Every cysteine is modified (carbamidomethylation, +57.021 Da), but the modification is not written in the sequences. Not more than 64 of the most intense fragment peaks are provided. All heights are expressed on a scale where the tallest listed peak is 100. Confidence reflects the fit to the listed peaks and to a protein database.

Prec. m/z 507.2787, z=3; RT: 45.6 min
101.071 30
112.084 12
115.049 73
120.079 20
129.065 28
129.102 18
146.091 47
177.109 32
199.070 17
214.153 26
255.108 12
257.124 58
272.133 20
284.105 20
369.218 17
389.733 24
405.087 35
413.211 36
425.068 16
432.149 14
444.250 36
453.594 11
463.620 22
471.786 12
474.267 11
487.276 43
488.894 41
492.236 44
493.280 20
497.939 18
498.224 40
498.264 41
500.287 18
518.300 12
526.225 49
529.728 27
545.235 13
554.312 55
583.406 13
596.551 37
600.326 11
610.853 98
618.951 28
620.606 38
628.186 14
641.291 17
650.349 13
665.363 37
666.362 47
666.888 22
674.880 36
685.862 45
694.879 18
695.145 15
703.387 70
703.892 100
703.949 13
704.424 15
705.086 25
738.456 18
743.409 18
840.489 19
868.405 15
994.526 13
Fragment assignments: 518.30 -> y4 | 665.36 -> y5 | 389.73 -> y6²⁺ | 994.53 -> y8 | 554.31 -> y9²⁺ | 610.85 -> y10²⁺ | 674.88 -> y11²⁺ | 703.39 -> y12²⁺ | 115.05 -> b1 | 413.21 -> b4 | 129.10 -> y1-H2O | 500.29 -> y4-H2O | 666.36 -> y11-NH3²⁺ | 694.88 -> y12-NH3²⁺ | 272.13 -> a3 | 101.07 -> immonium Q | 120.08 -> immonium F | 703.89 -> y12²⁺ M+1
Putative peptide: (+43.01)-AGQLLSELFTNRK (prob. 0.45); alternatively (+43.01)-AGQLISELFTNRK (prob. 0.45); alternatively other (prob. 0.10)
The sequence fits with Ile and with Leu.
Neutral mass: 1518.814 Da

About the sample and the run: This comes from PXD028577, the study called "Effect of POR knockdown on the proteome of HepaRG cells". Species sampled: Homo sapiens. Conditions of this sample: strain: HepaRG; material: differentiated HepaRG cells. Protease for the digest: trypsin. Mass spectrometer used: 6550 iFunnel Q-TOF LC/MS.